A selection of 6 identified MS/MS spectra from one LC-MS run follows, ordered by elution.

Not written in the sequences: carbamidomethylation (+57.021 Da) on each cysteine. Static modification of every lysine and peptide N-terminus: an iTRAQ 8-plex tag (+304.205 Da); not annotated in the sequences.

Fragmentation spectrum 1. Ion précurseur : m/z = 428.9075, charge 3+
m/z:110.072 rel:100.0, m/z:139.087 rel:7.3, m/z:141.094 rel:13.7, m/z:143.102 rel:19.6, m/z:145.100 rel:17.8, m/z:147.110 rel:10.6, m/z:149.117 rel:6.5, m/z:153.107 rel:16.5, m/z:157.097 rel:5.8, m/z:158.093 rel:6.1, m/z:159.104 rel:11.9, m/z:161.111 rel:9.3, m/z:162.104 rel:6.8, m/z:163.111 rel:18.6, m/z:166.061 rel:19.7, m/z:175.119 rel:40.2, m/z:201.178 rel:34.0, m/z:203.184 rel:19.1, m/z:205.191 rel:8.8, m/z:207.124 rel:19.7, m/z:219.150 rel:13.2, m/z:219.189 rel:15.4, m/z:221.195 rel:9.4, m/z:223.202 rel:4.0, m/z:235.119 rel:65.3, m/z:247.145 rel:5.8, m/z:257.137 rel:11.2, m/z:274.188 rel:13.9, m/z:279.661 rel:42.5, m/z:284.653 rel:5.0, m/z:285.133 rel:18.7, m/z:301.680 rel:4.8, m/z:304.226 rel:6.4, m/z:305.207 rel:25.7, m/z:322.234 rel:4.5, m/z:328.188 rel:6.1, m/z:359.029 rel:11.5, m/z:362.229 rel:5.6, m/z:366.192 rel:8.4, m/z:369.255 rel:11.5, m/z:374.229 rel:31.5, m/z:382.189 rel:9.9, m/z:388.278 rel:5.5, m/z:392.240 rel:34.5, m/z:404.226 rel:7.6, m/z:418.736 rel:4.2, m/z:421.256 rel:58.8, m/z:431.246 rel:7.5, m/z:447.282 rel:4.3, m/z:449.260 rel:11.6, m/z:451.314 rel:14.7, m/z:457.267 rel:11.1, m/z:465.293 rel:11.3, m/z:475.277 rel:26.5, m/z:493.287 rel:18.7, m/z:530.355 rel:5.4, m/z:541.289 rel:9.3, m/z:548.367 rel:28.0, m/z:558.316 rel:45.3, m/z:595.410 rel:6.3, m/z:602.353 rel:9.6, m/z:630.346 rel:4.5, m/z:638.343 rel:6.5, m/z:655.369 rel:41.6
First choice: STHPHFVR (99%)
Ions assigned: 110.072 (H immonium), 235.119 (internal HP), 421.256 (y3), 558.316 (y4), 279.661 (y4++), 655.369 (y5), 175.119 (y1), 207.124 (internal HP-CO), 285.133 (internal HF), 274.188 (y2), 219.150 (internal FV-CO), 465.293 (a2), 382.189 (internal PHF), 602.353 (a3), 541.289 (y4-NH3), 404.226 (y3-NH3), 638.343 (y5-NH3), 158.093 (y1-NH3), 328.188 (y5++), 247.145 (internal FV), 630.346 (b3)

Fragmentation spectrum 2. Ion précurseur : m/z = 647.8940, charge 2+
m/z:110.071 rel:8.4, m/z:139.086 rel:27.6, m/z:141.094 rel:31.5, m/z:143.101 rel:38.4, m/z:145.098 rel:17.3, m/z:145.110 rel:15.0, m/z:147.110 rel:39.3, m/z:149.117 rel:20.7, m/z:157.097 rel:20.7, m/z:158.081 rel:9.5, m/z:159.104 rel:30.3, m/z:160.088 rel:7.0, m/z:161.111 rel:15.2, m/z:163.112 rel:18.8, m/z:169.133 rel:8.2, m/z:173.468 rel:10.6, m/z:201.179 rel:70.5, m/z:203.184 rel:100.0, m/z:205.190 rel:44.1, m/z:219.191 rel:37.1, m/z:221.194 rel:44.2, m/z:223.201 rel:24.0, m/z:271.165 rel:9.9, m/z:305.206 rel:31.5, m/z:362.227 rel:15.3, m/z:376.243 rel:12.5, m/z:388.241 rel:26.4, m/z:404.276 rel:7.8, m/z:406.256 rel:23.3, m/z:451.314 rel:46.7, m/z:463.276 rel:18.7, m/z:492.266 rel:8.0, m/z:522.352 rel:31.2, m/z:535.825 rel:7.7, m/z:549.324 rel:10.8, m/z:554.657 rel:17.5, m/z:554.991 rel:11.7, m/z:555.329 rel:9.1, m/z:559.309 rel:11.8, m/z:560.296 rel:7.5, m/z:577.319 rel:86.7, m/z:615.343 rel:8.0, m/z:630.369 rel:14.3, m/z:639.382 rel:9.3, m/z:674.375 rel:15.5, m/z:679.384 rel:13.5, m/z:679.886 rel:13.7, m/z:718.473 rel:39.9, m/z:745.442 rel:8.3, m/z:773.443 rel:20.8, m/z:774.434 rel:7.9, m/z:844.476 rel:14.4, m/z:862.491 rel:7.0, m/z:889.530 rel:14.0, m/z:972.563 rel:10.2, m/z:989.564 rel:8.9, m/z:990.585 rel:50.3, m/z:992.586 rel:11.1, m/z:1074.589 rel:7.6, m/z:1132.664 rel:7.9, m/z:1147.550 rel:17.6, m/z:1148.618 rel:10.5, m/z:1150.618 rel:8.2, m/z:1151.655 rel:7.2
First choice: TGNPVAK (99%)
Ions assigned: 577.319 (b3), 451.314 (y1), 718.473 (y4), 522.352 (y2), 406.256 (b1), 773.443 (b5), 463.276 (b2), 674.375 (b4), 844.476 (b6), 889.530 (y6), 559.309 (b3-H2O), 549.324 (a3), 639.382 (prec-NH3++), 745.442 (a5), 560.296 (b3-NH3)

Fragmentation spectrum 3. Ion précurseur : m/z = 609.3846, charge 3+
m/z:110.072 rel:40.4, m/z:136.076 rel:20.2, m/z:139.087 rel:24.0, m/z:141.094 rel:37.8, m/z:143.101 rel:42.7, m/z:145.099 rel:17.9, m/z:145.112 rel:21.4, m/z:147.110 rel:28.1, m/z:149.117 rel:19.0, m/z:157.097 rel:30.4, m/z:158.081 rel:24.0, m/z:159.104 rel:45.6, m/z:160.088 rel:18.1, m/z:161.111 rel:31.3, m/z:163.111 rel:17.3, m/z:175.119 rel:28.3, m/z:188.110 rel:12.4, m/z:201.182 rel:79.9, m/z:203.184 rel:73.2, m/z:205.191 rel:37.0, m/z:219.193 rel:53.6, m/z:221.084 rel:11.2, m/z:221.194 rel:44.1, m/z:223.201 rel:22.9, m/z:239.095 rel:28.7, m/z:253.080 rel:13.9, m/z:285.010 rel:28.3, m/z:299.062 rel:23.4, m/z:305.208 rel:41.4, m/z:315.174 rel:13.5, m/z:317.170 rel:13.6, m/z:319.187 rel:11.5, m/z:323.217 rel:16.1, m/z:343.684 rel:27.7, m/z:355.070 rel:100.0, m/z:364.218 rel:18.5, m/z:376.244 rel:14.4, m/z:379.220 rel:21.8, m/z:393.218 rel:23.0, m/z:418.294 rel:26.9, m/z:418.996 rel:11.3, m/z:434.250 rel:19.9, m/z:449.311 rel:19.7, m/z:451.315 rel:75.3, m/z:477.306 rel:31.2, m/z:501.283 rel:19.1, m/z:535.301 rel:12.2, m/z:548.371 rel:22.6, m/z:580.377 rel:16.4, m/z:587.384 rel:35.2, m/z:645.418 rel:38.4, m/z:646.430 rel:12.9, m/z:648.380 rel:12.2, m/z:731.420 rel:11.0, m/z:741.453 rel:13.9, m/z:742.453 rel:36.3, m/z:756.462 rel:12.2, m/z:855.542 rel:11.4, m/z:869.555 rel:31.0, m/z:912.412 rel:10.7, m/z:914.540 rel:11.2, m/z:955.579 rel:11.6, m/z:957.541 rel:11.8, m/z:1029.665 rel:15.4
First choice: ETITKPPK (90%)
Ions assigned: 451.315 (y1), 645.418 (y3), 548.371 (y2), 434.250 (b1), 323.217 (y3++), 646.430 (y6++), 648.380 (b3), 535.301 (b2), 731.420 (b4-H2O)

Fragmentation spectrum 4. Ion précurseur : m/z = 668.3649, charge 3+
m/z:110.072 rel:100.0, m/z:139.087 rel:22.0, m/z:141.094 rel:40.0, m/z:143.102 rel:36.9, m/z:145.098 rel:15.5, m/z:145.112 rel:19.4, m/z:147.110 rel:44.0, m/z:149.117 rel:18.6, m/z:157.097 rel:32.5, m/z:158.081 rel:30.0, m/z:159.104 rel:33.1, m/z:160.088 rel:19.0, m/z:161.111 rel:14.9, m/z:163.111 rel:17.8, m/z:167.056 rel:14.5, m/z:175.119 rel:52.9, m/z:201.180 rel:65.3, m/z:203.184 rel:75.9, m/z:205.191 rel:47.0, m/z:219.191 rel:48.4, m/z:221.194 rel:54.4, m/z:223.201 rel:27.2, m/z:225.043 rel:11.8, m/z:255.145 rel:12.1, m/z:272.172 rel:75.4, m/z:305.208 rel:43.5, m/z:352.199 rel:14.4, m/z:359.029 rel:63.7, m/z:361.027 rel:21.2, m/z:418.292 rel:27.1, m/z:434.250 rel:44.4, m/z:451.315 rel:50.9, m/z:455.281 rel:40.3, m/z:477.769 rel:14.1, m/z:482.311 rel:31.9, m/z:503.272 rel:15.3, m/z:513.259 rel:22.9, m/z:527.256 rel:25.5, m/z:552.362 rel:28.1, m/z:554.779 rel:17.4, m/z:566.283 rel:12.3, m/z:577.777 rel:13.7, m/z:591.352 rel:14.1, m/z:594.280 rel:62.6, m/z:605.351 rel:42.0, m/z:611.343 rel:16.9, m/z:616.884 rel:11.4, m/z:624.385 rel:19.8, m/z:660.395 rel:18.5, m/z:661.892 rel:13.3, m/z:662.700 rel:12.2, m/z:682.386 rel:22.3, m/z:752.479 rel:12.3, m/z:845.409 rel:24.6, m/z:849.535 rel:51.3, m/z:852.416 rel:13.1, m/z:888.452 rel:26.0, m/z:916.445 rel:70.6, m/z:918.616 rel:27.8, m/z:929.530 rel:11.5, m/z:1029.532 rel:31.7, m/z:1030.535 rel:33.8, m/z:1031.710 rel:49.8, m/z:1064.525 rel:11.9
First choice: ECPPGAHTPSLTK (99%)
Ions assigned: 110.072 (H immonium), 916.445 (b6), 594.280 (b2), 849.535 (y5), 451.315 (y1), 434.250 (b1), 305.208 (whole tag), 552.362 (y2), 888.452 (a6), 527.256 (b7++), 845.409 (b5), 577.777 (b8++), 566.283 (a2), 752.479 (y4)

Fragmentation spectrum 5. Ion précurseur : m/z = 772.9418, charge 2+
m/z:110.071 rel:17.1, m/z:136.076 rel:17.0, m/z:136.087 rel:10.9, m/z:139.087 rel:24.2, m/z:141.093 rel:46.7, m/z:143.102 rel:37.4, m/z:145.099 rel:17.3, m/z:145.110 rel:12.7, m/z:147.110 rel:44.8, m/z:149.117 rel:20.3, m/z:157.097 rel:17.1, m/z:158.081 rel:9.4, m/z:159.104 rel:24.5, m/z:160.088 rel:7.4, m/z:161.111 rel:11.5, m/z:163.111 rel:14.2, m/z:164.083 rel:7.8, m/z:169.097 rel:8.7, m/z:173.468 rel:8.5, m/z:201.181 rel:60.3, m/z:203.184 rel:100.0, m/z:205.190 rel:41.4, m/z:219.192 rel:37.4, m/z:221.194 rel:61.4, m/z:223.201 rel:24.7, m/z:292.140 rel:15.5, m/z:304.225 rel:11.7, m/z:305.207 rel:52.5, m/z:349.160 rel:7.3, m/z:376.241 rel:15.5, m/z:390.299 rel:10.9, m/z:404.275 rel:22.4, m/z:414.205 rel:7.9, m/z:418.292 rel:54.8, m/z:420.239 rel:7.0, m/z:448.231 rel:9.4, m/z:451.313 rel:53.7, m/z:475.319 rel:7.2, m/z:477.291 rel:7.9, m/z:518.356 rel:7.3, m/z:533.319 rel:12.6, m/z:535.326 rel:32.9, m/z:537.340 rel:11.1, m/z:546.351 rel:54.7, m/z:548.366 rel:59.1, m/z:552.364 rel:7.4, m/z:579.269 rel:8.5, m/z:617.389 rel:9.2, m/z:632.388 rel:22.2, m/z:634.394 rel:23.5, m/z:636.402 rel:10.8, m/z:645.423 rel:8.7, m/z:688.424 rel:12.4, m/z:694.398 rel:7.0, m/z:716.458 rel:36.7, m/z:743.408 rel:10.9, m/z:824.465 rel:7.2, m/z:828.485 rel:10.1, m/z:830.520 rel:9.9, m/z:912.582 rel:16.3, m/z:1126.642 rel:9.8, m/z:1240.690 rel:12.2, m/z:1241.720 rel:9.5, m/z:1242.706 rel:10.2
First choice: LQAAYAGDK (99%)
Ions assigned: 418.292 (b1), 546.351 (b2), 451.313 (y1), 136.076 (Y immonium), 688.424 (b4), 390.299 (a1), 617.389 (b3), 518.356 (a2), 694.398 (y4)

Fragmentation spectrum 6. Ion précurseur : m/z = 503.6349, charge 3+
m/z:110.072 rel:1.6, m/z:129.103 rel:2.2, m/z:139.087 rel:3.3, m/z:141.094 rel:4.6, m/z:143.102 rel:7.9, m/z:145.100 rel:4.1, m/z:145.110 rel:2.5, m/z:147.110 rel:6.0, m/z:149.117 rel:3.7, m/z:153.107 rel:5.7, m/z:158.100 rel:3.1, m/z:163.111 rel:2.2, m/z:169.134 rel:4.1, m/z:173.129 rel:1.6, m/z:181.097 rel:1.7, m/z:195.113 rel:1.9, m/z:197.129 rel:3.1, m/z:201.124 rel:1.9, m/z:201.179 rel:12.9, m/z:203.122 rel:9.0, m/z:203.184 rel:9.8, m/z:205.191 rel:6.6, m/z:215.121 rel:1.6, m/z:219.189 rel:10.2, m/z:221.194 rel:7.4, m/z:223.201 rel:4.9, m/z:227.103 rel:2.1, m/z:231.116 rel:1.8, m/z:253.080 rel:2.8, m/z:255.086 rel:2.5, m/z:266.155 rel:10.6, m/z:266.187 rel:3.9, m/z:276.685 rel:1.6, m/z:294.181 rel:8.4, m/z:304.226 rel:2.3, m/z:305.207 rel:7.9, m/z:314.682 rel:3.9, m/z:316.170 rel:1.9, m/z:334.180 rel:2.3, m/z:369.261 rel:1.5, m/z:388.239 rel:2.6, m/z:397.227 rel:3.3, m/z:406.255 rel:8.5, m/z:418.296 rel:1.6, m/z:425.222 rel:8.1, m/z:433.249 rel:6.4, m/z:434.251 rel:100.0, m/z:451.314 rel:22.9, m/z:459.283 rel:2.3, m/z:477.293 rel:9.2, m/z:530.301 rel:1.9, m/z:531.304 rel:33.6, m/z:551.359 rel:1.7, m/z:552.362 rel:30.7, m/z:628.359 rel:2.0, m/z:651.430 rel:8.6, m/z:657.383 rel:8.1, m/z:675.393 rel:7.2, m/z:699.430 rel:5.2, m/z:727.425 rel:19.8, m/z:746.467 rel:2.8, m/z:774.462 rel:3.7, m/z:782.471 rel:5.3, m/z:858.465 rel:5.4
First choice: EPPVMVTK (99%)
Ions assigned: 434.251 (b1), 531.304 (b2), 552.362 (y2), 451.314 (y1), 727.425 (b4), 203.122 (internal VM-CO), 651.430 (y3), 406.255 (a1), 294.181 (internal PPV), 425.222 (internal PPVM), 858.465 (b5), 782.471 (y4), 699.430 (a4), 169.134 (internal PV-CO), 197.129 (internal PV), 628.359 (b3), 195.113 (internal PP), 231.116 (internal VM), 276.685 (y2++)

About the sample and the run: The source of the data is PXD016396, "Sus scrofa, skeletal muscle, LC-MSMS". Sample source (organism): Sus scrofa domesticus. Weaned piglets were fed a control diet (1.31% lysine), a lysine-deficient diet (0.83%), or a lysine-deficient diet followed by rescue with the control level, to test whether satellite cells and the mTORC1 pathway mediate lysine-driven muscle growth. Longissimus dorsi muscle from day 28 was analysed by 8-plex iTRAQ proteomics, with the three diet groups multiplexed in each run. Peptides were produced with trypsin as the protease. The fragmentation method was HCD, and the measurements were made on Orbitrap Fusion.